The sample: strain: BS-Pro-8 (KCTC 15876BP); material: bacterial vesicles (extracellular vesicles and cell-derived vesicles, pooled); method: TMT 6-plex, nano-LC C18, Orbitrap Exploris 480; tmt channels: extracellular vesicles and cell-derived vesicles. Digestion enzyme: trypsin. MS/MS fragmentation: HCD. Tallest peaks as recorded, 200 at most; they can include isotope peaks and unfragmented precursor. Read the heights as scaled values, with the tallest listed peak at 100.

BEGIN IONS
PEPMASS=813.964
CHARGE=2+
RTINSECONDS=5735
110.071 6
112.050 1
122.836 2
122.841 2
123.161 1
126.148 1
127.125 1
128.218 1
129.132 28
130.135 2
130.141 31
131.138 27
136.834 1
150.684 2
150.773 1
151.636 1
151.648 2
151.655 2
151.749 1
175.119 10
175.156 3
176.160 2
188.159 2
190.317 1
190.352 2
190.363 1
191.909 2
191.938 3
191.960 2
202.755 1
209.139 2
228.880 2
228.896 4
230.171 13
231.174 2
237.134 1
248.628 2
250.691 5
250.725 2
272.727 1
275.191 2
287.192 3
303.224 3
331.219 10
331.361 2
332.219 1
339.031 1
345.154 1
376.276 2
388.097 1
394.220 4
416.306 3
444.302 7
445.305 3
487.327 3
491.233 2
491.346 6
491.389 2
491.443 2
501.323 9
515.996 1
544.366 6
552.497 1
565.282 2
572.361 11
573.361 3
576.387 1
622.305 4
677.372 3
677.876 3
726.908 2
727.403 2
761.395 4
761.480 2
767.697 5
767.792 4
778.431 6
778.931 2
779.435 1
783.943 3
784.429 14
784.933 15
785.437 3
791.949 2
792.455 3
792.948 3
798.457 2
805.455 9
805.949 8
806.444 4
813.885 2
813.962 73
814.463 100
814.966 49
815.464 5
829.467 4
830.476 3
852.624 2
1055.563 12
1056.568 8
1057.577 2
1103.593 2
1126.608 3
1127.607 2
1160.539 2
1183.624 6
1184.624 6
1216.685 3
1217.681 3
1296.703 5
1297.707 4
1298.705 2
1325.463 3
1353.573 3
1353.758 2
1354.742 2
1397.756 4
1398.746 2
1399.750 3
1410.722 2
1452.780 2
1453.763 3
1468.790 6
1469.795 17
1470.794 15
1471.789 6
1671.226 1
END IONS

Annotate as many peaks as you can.
175.119 is y1 +R, 829.467 is y7, 1055.563 is y9 +PE, 1126.608 is y10 +A, 1183.624 is y11 +G, 1296.703 is y12 +L, 331.219 is b1 +(tmt)-T, 444.302 is b2 +L, 501.323 is b3 +G, 572.361 is b4 +A, 798.457 is b6 +PE, 1103.593 is b9 +GFT, 1216.685 is b10 +I, 677.372 is b11++ +H, 726.908 is b12++ +V, 394.220 is y3-NH3, 303.224 is a1, 416.306 is a2, 544.366 is a4, 805.455 is parent-NH3++, 813.962 is parent++, 110.071 is H immonium, 230.171 is tag ion, 127.125 is tag reporter, 129.132 is tag reporter, 130.135 is tag reporter, 130.141 is tag reporter, 131.138 is tag reporter, 231.174 is tag ion M+1, 332.219 is b1 M+1, 445.305 is b2 M+1, 573.361 is b4 M+1, 677.876 is b11++ M+1, 727.403 is b12++ M+1, 814.463 is parent++ M+1, 814.966 is parent++ M+2, 815.464 is parent++ M+3, 830.476 is y7 M+1, 1056.568 is y9 M+1, 1057.577 is y9 M+2, 1127.607 is y10 M+1, 1184.624 is y11 M+1, 1217.681 is b10 M+1, 1297.707 is y12 M+1, 1298.705 is y12 M+2

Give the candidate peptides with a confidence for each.
(tmt)-TLGAPEGFTIHVR
ID confidence: 99%

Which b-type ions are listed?
b1, b2, b3, b4, b6, b9, b10, b11 and b12.

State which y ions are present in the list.
y1, y7, y9, y10, y11 and y12.

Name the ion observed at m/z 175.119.
Identity of m/z 175.119: y1 - the last residue (R), charge 1+.

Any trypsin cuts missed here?
None.